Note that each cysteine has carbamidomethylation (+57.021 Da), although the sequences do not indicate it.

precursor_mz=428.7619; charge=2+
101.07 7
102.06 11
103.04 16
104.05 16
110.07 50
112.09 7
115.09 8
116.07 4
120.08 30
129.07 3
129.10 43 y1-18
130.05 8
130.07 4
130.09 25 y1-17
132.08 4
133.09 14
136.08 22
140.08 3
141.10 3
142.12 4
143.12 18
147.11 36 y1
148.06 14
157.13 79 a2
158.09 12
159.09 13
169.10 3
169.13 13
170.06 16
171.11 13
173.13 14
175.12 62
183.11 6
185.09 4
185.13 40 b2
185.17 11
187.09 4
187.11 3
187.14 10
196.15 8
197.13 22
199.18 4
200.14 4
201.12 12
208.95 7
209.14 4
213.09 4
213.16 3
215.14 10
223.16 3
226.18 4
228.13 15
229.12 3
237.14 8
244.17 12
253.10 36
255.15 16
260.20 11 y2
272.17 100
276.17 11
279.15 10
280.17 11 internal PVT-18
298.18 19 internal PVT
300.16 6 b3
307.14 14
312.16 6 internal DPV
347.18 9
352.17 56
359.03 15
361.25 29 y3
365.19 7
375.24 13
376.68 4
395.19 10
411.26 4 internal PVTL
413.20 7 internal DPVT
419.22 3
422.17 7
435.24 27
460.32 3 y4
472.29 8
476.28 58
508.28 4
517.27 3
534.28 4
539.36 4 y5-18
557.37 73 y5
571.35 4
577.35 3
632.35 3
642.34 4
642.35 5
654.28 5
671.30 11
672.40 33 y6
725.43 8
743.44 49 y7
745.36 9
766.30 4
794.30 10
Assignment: LADPVTLK [99%]
PTMs: none | Molecular formula: C39H69N9O12 | Calculated monoisotopic mass: 855.5066 Da | Error: +3.1 ppm | Intensity explained: 32% | Backbone bonds with an ion: 7 of 7 | Source protein: Msx2-interacting protein (SPEN, Q96T58) | Location: 2960-2967 | Precursor neutral mass: 855.509 Da

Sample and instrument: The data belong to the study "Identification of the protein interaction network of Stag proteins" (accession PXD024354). The biological source of the sample is Homo sapiens. Experimental condition: strain: HCT116 RAD21-mAID-mClover OsTIR1; material: chromatin-bound protein immunoprecipitate. Digested with trypsin. The instrument was Q Exactive. Fragments with a clear isotope pattern were recalculated as singly charged ions.